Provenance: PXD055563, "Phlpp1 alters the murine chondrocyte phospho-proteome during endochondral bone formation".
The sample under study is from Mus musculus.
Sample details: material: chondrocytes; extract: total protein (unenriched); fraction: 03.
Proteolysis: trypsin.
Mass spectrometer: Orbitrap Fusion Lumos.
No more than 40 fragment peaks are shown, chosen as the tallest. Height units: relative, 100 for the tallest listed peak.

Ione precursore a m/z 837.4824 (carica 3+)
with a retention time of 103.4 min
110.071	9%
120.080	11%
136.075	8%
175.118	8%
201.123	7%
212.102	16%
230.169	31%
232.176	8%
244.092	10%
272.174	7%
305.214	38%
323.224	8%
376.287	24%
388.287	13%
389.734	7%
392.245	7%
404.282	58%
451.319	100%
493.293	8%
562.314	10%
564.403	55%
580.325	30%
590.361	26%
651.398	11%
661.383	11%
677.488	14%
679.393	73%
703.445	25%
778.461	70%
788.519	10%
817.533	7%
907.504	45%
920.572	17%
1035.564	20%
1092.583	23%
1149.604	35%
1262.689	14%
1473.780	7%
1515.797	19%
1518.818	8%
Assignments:
- y1 +K[TMTpro], 451.319
- y2 +I, 564.403
- y3 +L, 677.488
- y5 +DQ, 920.572
- b1 +[TMTpro]-S, 392.245
- b2 +T, 493.293
- b3 +S, 580.325
- b4 +V, 679.393
- b5 +V, 778.461
- b6 +E, 907.504
- b7 +Q, 1035.564
- b8 +G, 1092.583
- b9 +G, 1149.604
- b10 +I, 1262.689
- y4-NH3, 788.519
- b3-H2O, 562.314
- b4-H2O, 661.383
- b12-H2O, 1473.780
- a4, 651.398
- internal TV, 201.123
- internal DQ, 244.092
- tag ion, 305.214
Top hit: [TMTpro]-STSVVEQGGIQTVDQLIK[TMTpro] [99%]
Calculated monoisotopic mass: 2509.4249 Da
Bond coverage: 14 of 17
Protein: Programmed cell death 6-interacting protein (Pdcd6ip, Q9WU78)
Position in protein: 421-438
Organism: Mus musculus
Precursor neutral mass: 2509.425 Da